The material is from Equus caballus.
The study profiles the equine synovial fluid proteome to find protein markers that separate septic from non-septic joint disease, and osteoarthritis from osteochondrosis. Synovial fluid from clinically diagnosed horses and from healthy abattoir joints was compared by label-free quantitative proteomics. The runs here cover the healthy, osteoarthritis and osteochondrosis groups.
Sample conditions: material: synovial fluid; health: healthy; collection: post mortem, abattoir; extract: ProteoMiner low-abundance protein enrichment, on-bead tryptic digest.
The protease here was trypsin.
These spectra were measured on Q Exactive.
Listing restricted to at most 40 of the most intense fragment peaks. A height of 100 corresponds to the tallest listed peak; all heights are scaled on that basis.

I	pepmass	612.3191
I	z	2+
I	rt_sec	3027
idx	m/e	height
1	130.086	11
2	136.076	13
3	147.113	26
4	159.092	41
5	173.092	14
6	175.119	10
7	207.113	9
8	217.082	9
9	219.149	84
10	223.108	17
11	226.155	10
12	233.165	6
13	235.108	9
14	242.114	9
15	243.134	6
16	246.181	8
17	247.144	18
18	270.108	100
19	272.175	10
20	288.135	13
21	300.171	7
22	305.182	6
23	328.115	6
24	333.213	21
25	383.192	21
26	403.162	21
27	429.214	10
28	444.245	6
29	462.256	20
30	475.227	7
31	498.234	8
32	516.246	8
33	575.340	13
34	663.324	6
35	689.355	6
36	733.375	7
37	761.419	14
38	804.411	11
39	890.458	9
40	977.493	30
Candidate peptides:
1) VFSEWLESVK, 99%
PTMs: none
Chemical formula: C58H86N12O17
Monoisotopic mass: 1222.6234 Da
Backbone bonds with an ion: 8 of 9
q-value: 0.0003
From protein: Complement component C6 (C6, A0A5F5PZ48)
Location: 488-497
Observed mass: 1222.624 Da
Residues the ladder does not order: V1-F2
Explained peaks:
147.11 → y1
246.18 → y2
333.21 → y3
462.26 → y4
575.34 → y5
761.42 → y6
890.46 → y7
977.49 → y8
247.14 → b2
130.09 → y1-NH3
444.25 → y4-H2O
219.15 → a2
207.11 → int FS-CO
217.08 → int SE
235.11 → int FS
243.13 → int LE
272.18 → int WL-CO
300.17 → int WL
403.16 → int SEW
429.21 → int EWL
516.25 → int SEWL
159.09 → imm. W